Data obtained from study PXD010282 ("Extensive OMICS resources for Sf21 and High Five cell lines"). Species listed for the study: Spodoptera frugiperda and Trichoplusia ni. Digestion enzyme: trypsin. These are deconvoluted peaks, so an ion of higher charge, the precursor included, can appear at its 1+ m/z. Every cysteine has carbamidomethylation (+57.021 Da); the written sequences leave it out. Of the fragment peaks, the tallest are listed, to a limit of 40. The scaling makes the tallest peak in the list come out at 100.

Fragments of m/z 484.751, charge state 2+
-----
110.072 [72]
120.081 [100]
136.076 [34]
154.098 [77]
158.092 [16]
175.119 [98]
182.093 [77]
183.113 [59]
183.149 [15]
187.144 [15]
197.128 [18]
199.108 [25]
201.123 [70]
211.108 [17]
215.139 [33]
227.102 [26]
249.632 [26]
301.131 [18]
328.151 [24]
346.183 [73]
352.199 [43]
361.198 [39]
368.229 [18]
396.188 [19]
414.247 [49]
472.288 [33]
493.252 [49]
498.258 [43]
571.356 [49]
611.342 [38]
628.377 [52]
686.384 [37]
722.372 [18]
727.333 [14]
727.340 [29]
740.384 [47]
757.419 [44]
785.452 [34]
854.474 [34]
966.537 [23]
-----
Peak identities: 175.119 (y1 +R) | 361.198 (y2 +W) | 498.258 (y3 +H) | 611.342 (y4 +L) | 740.384 (y5 +E) | 158.092 (y1-NH3) | 722.372 (y5-H2O) | 211.108 (b2-H2O) | 201.123 (a2) | 110.072 (imm. H)
Match: EVELHWR, probability 0.99
PTMs: none | Calculated monoisotopic mass: 967.4876 Da | Explained intensity: 28% | Backbone bonds with an ion: 5 of 6 | Order not fixed by the main ion series: E1-V2